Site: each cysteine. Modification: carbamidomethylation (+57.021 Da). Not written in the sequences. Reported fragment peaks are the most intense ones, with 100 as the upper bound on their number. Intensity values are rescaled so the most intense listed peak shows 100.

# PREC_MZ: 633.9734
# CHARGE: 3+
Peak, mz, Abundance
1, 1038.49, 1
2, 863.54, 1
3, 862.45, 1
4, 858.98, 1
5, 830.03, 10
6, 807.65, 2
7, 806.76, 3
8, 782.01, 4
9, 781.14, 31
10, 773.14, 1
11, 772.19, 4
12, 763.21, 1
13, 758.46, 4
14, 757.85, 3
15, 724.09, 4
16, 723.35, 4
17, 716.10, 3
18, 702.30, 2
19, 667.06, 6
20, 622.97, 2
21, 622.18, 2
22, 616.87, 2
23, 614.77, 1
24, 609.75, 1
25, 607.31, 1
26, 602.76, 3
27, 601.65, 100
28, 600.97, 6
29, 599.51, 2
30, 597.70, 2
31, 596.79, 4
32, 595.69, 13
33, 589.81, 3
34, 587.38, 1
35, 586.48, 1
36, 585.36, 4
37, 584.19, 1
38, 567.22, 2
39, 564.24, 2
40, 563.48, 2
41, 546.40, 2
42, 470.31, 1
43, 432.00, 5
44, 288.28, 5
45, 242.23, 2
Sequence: LKDLS(+79.97)ASQDSTKEELR
Estimated confidence: 75%
Alternative assignments: LKDLSAS(+79.97)QDSTKEELR (prob. 20%)
Too few site-determining ions to place the modification firmly.
Measured neutral mass: 1898.898 Da
Peaks accounted for (best match):
288.28,y2
432.00,y7^2
716.10,y12^2
830.03,y14^2
806.76,b14^2
667.06,y12-H3PO4^2
723.35,y13-H3PO4^2
781.14,y14-H3PO4^2
757.85,b14-H3PO4^2
601.65,precursor-H3PO4^3

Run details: Species of origin: Arabidopsis thaliana. The study asks how blue light activates the plasma membrane H+-ATPase in Arabidopsis guard cells. Guard cell protoplasts pre-illuminated with red light were given a blue light pulse and sampled before and at timepoints after the pulse for phosphoproteome analysis. Site-directed mutants of AHA1 phosphosites were used to test function. Guard cell protoplasts stopped with TCA; urea lysis, reduction/alkylation, Lys-C/trypsin digestion, phosphopeptide enrichment by HAMMOC (lactic acid-modified titania); nanoLC-MS/MS on C18, LTQ-Orbitrap, DDA top-10. Peptides were generated by digestion with trypsin. The mass spectrometer was LTQ Orbitrap. Fragment masses are of low resolution, good to about 0.5 m/z.